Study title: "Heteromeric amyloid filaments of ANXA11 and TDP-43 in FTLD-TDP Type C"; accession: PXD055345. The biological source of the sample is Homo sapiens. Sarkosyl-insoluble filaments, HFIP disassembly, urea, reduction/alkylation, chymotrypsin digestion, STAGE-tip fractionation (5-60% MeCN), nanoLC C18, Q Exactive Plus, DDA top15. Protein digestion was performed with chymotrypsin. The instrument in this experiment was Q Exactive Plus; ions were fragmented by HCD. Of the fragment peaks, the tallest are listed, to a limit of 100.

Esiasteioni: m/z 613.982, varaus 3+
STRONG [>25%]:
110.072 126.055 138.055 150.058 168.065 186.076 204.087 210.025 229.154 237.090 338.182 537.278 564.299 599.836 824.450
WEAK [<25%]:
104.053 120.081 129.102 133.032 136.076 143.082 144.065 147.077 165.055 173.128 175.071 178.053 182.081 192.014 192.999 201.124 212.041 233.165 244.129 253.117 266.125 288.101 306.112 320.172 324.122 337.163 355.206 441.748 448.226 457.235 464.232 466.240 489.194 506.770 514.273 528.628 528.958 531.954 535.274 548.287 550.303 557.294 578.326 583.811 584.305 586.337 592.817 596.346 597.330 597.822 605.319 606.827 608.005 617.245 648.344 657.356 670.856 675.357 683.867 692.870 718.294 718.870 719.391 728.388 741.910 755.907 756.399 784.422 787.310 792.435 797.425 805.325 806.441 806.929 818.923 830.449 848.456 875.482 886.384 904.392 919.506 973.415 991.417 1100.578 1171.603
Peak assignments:
immonium H 110.072
immonium Y 136.076
ox HexNAc fragment 138.055
ox HexNAc fragment 144.065
ox HexNAc-2H2O 168.065
a(2)+ 173.128
y(1)+ 182.081
ox HexNAc-H2O 186.076
b(2)+ 201.124
ox HexNAc 204.087
int(TAA) 244.129
y(2)+ 253.117
b(3)-H2O+ 320.172
int(HQA) 337.163
b(3)+ 338.182
b(4)-H2O+ 448.226
b(4)+ 466.240
b(10)++ 506.770
b(5)+ 537.278
b(11)-H2O++ 548.287
b(11)++ 557.294
b(12)-H2O++ 597.822
b(12)++ 606.827
b(13)-H2O++ 648.344
b(13)++ 657.356
b(14)-H2O++ 683.867
b(14)++ 692.870
y(14)++ 718.870
b(15)-H2O++ 719.391
b(15)++ 728.388
Y0++ 818.923
b(9)+ 875.482
y(11)+ 1100.578
y(12)+ 1171.603
Putative peptide: TVHQAPVAAHTVTAAY with O-linked sugar of composition HexNAc1 (+203.079 Da); the site is not settled 0.90